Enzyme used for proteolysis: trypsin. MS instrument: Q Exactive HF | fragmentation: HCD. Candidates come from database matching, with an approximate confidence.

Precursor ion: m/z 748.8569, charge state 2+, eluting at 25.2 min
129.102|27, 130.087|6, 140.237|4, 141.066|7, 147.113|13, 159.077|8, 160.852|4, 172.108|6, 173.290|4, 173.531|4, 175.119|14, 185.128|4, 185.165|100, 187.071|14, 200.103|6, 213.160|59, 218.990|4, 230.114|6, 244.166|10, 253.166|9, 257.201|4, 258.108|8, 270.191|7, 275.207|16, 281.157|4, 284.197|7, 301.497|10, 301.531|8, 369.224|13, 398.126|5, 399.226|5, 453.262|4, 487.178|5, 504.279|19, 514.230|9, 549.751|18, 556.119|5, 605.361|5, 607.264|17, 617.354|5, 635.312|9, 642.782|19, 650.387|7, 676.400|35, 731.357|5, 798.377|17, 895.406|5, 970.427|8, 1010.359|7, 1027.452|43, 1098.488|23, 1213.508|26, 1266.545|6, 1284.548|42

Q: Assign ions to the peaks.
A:
147.113 → y1 +K
275.207 → y2 +K
504.279 → y5 +GGD
635.312 → y6 +M
798.377 → y7 +Y
970.427 → y9 +GD
1027.452 → y10 +G
514.230 → y10^2
1098.488 → y11 +A
549.751 → y11^2
1213.508 → y12 +N[Deamidated]
607.264 → y12^2
1284.548 → y13 +A
642.782 → y13^2
213.160 → b2 +IV
284.197 → b3 +A
399.226 → b4 +N[Deamidated]
129.102 → y1-H2O
130.087 → y1-NH3
895.406 → y8-H2O
1266.545 → y13-H2O
185.165 → a2
159.077 → internal AN[Deamidated]-CO
187.071 → internal AN[Deamidated]
258.108 → internal AN[Deamidated]A

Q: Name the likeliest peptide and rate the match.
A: IVAN[Deamidated]AGGDYMGGDKK
Match confidence: very high, 99%
Also possible: -

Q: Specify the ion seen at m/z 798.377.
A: m/z: 798.377 | Ion: y7 | Description: the last 7 residues (YMGGDKK), charge 1+

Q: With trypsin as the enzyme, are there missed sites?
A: 1 altogether: after K14.